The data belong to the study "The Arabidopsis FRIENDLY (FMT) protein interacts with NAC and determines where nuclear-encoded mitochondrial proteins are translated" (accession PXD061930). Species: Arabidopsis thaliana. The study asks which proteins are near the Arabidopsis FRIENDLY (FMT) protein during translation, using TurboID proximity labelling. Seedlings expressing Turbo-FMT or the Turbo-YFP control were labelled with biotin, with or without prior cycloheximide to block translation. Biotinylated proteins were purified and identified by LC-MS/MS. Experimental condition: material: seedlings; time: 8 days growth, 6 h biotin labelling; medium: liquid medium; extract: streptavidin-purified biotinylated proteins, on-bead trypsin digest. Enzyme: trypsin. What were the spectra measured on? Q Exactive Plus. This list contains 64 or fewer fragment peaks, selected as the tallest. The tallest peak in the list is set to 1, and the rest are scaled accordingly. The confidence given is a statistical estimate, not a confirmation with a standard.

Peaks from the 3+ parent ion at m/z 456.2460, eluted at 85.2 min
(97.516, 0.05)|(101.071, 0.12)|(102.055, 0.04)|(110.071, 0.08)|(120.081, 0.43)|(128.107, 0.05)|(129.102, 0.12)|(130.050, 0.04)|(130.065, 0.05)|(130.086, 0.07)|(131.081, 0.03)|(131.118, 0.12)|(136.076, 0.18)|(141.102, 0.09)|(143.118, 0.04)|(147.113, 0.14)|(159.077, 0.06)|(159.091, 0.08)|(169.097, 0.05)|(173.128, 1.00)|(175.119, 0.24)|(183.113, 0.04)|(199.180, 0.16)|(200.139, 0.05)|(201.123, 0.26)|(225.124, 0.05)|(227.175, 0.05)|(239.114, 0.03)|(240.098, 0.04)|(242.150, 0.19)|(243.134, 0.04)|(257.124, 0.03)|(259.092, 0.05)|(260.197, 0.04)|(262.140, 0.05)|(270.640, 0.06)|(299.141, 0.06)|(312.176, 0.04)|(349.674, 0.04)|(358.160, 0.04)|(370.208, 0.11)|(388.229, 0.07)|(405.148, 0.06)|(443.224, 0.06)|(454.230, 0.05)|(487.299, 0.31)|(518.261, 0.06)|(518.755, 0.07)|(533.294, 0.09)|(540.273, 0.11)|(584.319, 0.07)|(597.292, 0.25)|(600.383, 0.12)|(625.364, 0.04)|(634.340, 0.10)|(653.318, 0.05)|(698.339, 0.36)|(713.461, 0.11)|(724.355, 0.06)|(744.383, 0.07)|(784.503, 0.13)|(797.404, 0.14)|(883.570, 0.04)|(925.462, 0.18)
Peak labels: 175.119: y_1 +R; 312.176: y_2 +H; 443.224: y_3 +M; 540.273: y_4 +P; 270.640: y_4^2; 597.292: y_5 +G; 698.339: y_6 +T; 349.674: y_6^2; 797.404: y_7 +V; 925.462: y_8 +Q; 201.123: b_2 +SI; 454.230: y_8-H2O^2; 518.261: y_9-H2O^2; 518.755: y_9-NH3^2; 183.113: b_2-H2O; 173.128: a_2; 131.081: TG-CO internal; 159.077: TG internal; 199.180: IL-CO internal; 227.175: IL internal; 242.150: LQ internal; 257.124: QQ internal; 370.208: LQQ internal; 101.071: Q immonium; 110.071: H immonium
Proposed peptide: SILQQVTGPMHR
Estimated probability: 0.99
Modifications: none
Calculated monoisotopic mass: 1365.7187 Da
Mass error: -1.9 ppm
Matched intensity: 54%
Neutral mass: 1365.716 Da
Stretches of unproven order: S1-I2, L3-Q4